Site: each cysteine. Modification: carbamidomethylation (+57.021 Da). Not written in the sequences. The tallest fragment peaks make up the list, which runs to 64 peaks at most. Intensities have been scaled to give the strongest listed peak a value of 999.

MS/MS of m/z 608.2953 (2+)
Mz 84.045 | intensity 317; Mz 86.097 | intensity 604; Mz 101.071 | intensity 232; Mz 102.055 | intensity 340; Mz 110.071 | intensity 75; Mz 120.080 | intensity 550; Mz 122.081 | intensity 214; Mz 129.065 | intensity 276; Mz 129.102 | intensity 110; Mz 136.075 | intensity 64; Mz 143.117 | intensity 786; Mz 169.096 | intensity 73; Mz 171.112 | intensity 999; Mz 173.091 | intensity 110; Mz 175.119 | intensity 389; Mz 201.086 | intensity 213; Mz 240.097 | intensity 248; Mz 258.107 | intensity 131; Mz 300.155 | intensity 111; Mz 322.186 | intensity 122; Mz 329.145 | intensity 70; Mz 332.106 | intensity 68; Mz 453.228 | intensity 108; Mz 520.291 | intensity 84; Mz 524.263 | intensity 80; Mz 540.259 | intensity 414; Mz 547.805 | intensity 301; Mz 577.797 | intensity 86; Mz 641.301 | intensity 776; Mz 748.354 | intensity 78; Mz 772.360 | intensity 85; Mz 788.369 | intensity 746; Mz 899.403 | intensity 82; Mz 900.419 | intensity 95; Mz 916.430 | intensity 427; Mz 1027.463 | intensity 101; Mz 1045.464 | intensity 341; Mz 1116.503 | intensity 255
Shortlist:
1. VAEQFTAM[Oxidation]FR	almost certain
Modified residues: oxidation on M8; Calculated monoisotopic mass: 1214.5754 Da; Error: +0.5 ppm; Bonds covered: 8 of 9; Residues the ladder does not order: A7-M8
Fragment matches:
- 84.045: Imm-E-H2O
- 101.071: Imm-Q
- 102.055: Imm-E
- 120.080: Imm-F
- 143.117: a2
- 171.112: b2
- 173.091: internal-TA
- 175.119: y1
- 201.086: internal-AE
- 240.097: internal-EQ-H2O
- 258.107: internal-EQ
- 300.155: b3
- 322.186: y2
- 329.145: internal-AEQ
- 540.259: y4
- 641.301: y5
- 788.369: y6
- 899.403: y7-NH3
- 916.430: y7
- 1027.463: y8-H2O
- 1045.464: y8
- 1116.503: y9

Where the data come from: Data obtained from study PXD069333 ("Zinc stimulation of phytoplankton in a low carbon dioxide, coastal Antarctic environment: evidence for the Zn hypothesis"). Experimental condition: organism: marine phytoplankton community (marine metagenome); material: seawater particulate biomass on GFF filter; setting: coastal Antarctic surface ocean, shipboard incubation; treatment: iron. Digestion was done with trypsin. Acquired on Orbitrap Fusion.